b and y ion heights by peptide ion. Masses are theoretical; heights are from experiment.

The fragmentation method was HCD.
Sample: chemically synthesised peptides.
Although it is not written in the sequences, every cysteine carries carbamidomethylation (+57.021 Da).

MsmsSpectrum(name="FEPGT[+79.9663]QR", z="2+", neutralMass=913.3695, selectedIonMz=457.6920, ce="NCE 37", m_z=[319.637,175.119,303.178,638.266,277.118,541.213], ab=[100,99,96,50,40,15], ann=["y5++","y1","y2","y5","b2","y4"])

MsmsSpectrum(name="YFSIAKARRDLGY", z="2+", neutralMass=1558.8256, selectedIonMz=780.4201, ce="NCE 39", m_z=[698.888,311.139,182.081,398.171,604.830,623.315,239.103,547.317,625.354,525.296,689.883,1049.585,1249.701,489.778,581.838,937.525,978.548], ab=[100,78,57,56,35,13,7,7,7,6,6,6,5,4,4,4,3], ann=["y12++","b2","y1","b3","b10++","y5","y2","b9++","y11++","y9++","b12++","y9","y11","y8++","y10++","b8","y8"])

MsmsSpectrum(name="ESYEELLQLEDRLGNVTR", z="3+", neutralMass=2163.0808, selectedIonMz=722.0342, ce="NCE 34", m_z=[707.394,828.457,763.936,892.979,650.852,974.510,586.823,408.246,175.119,465.759,530.281,546.299,1018.026,815.485,930.512,217.082,659.383,509.188,380.145,276.167,375.235,638.230], ab=[100,95,87,71,59,36,35,31,26,15,11,10,10,9,9,8,7,5,4,3,3,2], ann=["y12++","y14++","y13++","y15++","y11++","y16++","y10++","y7++","y1","y8++","y9++","y5","y17++","y7","y8","b2","y6","b4","b3","y2","y3","b5"])

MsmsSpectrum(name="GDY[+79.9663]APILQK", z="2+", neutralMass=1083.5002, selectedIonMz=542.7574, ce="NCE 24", m_z=[598.392,416.085,487.122,669.429,388.255,912.459,275.171,514.247,173.056,697.259,147.113,810.343,584.175,938.402,501.340,456.733,299.700], ab=[100,56,39,32,29,28,15,15,14,14,12,10,6,6,5,4,1], ann=["y5","b3","b4","y6","y3","y7","y2","y8++","b2","b6","y1","b7","b5","b8","y4","y7++","y5++"])

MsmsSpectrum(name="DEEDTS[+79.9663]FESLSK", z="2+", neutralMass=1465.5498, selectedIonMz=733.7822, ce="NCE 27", m_z=[245.077,1093.445,234.145,434.261,374.119,877.370,563.304,147.113,1222.488,978.418,710.372,347.229,489.146,590.194,611.747], ab=[100,43,38,35,26,24,23,22,19,18,17,14,13,9,6], ann=["b2","y9","y2","y4","b3","y7","y5","y1","y10","y8","y6","y3","b4","b5","y10++"])

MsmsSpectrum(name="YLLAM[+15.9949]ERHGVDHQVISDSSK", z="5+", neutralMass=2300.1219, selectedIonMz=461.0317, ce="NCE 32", m_z=[523.236,636.320,321.177,147.113,637.971,735.388,234.145,277.155,436.204,614.292,500.757,558.270,651.319,719.848,863.447,480.235,675.665,522.921,565.280,847.416,390.239,522.266,608.311,783.878], ab=[100,77,66,34,34,34,29,29,20,20,14,14,14,11,11,9,9,6,6,6,3,3,3,3], ann=["y5","y6","y3","y1","y17+++","y7","y2","b2","y4","y16+++","y9++","y10++","b11++","b12++","y8","b12+++","y18+++","b13+++","y15+++","y15++","b3","y14+++","b5","b13++"])

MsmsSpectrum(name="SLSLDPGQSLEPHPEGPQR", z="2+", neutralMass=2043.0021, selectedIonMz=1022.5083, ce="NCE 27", m_z=[764.879,917.459,683.347,1528.750,457.252,1361.670,822.392,1046.501,1127.558,1246.617,516.266,822.897,922.450,201.123,288.155,798.399,1159.585,175.119,400.230,878.934,1431.698,1643.777], ab=[100,28,25,11,8,8,6,6,6,6,5,5,5,3,3,3,3,2,2,2,2,2], ann=["y14++","y8","y6","y14","y4","b13","y15++","y9","b11","y11","b5","b16++","y17++","b2","b3","b8","y10","y1","y3","y16++","y13","y15"])

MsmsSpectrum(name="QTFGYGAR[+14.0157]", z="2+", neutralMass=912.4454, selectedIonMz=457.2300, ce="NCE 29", m_z=[537.278,684.346,317.193,480.257,785.394,189.135,230.114,342.677,260.172,240.632], ab=[100,93,58,30,15,11,9,7,4,2], ann=["y5","y6","y3","y4","y7","y1","b2","y6++","y2","y4++"])

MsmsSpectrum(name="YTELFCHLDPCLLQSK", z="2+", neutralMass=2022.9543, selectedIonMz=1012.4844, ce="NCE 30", m_z=[845.455,1179.514,234.145,960.482,362.203,1073.566,475.287,1064.487,394.161,951.403,507.245,1210.625,880.429,1370.656,1662.766,605.816,759.366,265.118], ab=[100,82,35,32,28,27,22,22,20,19,18,18,17,9,8,7,7,6], ann=["y7","b9","y2","y8","y3","y9","y4","b8","b3","b7","b4","y10","y14++","y11","b13","y10++","y12++","b2"])

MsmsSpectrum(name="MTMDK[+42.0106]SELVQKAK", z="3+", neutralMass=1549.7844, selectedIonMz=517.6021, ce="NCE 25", m_z=[710.379,659.855,594.335,233.095,536.822,573.372,474.303,686.456,902.531,147.113,343.732,451.769,865.343,218.150,346.245,649.268,815.499], ab=[100,83,13,12,7,5,4,3,3,2,2,2,2,1,1,1,1], ann=["y12++","y11++","y10++","b2","y9++","y5","y4","y6","y8","y1","y6++","y8++","b7","y2","y3","b5","y7"])

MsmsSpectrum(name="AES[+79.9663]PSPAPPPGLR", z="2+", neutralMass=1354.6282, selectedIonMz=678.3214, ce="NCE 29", m_z=[636.383,804.473,318.695,402.740,988.557,368.085,539.330,891.505,175.119,494.782,442.277,707.420,720.260,201.087,288.203,446.256,552.170], ab=[100,75,21,20,16,12,12,10,8,7,6,6,5,4,2,2,2], ann=["y6","y8","y6++","y8++","y10","b3","y5","y9","y1","y10++","y4","y7","b7","b2","y2","y9++","b5"])

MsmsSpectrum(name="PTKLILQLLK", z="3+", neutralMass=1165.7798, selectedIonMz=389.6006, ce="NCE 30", m_z=[147.113,614.424,440.287,260.197,373.281,501.340,840.592,553.371,327.203,727.508,794.513,199.108,333.731,484.847,666.455], ab=[100,89,80,77,67,63,50,47,45,36,25,15,15,13,13], ann=["y1","y5","b4","y2","y3","y4","y7","b5","b3","y6","b7","b2","b6++","y8++","b6"])

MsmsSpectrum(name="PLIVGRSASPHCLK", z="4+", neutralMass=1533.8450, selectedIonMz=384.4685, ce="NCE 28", m_z=[606.319,556.785,557.286,442.243,662.861,420.228,211.144,404.549,654.339,327.673,441.264,147.113,479.938,260.197,425.892,324.228,372.549,397.748,279.147,371.526,881.520], ab=[100,34,24,22,21,14,12,8,8,7,7,5,4,3,3,2,2,2,1,1,1], ann=["y11++","y10++","y4","y12+++","y12++","y3","b2","y11+++","y5","y5++","b9++","y1","y13+++","y2","b12+++","b3","b11+++","b8++","y4++","y10+++","b9"])